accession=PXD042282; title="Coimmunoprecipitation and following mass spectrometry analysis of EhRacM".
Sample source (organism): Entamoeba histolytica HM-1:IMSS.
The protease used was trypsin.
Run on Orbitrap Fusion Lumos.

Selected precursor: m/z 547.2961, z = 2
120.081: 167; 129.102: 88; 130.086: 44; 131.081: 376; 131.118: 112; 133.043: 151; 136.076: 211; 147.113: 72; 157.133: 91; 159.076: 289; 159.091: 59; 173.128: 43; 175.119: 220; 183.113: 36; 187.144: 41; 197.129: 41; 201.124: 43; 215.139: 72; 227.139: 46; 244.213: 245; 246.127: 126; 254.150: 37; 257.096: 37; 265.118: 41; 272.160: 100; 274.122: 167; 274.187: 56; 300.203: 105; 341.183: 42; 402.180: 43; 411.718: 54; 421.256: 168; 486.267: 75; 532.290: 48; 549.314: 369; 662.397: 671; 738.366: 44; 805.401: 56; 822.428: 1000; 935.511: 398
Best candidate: SALC(cam)LQFVR
Assignment confidence: 99%
PTMs: carbamidomethylation on C4; Elemental formula: C48H80N14O13S; Precursor mass error: +2.4 ppm; Matched intensity: 74%; Backbone bonds with an ion: 7 of 8; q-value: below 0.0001; Protein's organism: Entamoeba histolytica; Residues the ladder does not order: S1-A2
Explained peaks: immonium F at 120.081, a2 at 131.081, immonium C(cam) at 133.043, b2 at 159.076, y1 at 175.119, LC(cam)-CO internal at 246.127, b3-H2O at 254.150, b3 at 272.160, LC(cam) internal at 274.122, y2 at 274.187, C(cam)LQ internal at 402.180, y6²⁺ at 411.718, y3 at 421.256, y4-NH3 at 532.290, y4 at 549.314, y5 at 662.397, y6-NH3 at 805.401, y6 at 822.428, y7 at 935.511